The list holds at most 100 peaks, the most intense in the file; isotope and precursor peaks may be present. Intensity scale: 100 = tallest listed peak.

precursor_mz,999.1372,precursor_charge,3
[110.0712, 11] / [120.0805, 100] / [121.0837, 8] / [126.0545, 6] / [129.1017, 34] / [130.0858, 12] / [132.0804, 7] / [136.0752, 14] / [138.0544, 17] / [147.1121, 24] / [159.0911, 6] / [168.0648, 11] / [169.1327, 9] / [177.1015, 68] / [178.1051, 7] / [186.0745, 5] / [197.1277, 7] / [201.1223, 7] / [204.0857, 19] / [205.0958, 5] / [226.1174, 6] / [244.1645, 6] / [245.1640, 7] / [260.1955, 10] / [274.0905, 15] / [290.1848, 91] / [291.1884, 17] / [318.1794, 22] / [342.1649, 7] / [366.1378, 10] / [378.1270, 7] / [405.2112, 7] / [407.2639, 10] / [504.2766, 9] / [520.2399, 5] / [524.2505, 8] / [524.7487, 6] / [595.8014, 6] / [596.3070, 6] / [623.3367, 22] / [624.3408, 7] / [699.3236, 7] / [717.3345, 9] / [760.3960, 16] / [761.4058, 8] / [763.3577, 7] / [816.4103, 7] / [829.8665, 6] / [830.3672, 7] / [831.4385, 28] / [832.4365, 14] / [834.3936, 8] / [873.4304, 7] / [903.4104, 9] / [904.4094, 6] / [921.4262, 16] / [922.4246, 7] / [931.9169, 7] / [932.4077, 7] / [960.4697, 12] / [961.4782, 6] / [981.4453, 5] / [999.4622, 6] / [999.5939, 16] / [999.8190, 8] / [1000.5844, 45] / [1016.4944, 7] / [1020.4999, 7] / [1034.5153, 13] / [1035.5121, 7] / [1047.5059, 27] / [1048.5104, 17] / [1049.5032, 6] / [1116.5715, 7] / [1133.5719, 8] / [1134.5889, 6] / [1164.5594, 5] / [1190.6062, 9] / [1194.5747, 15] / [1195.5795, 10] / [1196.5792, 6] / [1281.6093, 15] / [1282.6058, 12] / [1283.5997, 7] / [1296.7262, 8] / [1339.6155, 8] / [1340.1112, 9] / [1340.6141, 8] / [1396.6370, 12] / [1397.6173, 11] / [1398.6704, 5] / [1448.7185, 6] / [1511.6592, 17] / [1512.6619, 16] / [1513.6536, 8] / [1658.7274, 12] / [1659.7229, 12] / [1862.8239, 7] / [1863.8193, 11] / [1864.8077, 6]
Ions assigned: [(147.1121, "y1"), (260.1955, "y2"), (407.2639, "y3"), (623.3367, "y5"), (760.3960, "y6"), (831.4385, "y7"), (960.4697, "y8"), (1047.5059, "y9"), (524.2505, "y9++"), (1194.5747, "y10"), (1281.6093, "y11"), (1396.6370, "y12"), (1511.6592, "y13"), (1658.7274, "y14"), (829.8665, "y14++"), (903.4104, "y15++"), (1862.8239, "y16"), (931.9169, "y16++"), (981.4453, "y17++"), (1339.6155, "y24++"), (205.0958, "b1"), (318.1794, "b2"), (405.2112, "b3"), (520.2399, "b4"), (763.3577, "b6"), (834.3936, "b7"), (921.4262, "b8"), (1034.5153, "b9"), (1133.5719, "b10"), (1190.6062, "b11"), (595.8014, "b11++"), (129.1017, "y1-H2O"), (130.0858, "y1-NH3"), (1016.4944, "b9-H2O"), (1116.5715, "b10-NH3"), (177.1015, "a1"), (290.1848, "a2"), (201.1223, "internal IS"), (378.1270, "internal FDD"), (110.0712, "imm H"), (120.0805, "imm F"), (121.0837, "imm F isotope"), (178.1051, "a1 isotope"), (291.1884, "a2 isotope"), (524.7487, "y9++ isotope"), (596.3070, "b11++ isotope"), (624.3408, "y5 isotope"), (761.4058, "y6 isotope"), (830.3672, "y14++ isotope"), (832.4365, "y7 isotope"), (922.4246, "b8 isotope"), (961.4782, "y8 isotope"), (1035.5121, "b9 isotope"), (1048.5104, "y9 isotope"), (1195.5795, "y10 isotope"), (1196.5792, "y10 2nd isotope"), (1282.6058, "y11 isotope"), (1283.5997, "y11 2nd isotope"), (1340.1112, "y24++ isotope"), (1340.6141, "y24++ 2nd isotope"), (1512.6619, "y13 isotope"), (1513.6536, "y13 2nd isotope"), (1659.7229, "y14 isotope"), (1863.8193, "y16 isotope"), (1864.8077, "y16 2nd isotope")]
Proposed peptides:
#1 [+57.0215]-FISDKDASIVGFFDDSFSEAHSEFLK (90%)
Formula: C137H195N31O45; Precursor error: -0.9 ppm; Intensity explained: 74%; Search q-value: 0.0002; Protein match: Protein disulfide-isomerase A3 (PDIA3, P30101); Position in protein: 148-173; Species: Homo sapiens

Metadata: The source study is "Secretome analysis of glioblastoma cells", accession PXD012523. Sample from Homo sapiens. Sample details: strain: LN308 glioblastoma cell line; material: conditioned medium (secretome); medium: serum-free DMEM; extract: ethanol-precipitated proteins, tryptic digest. Protease used: trypsin. How were the spectra acquired? On Q Exactive, using HCD.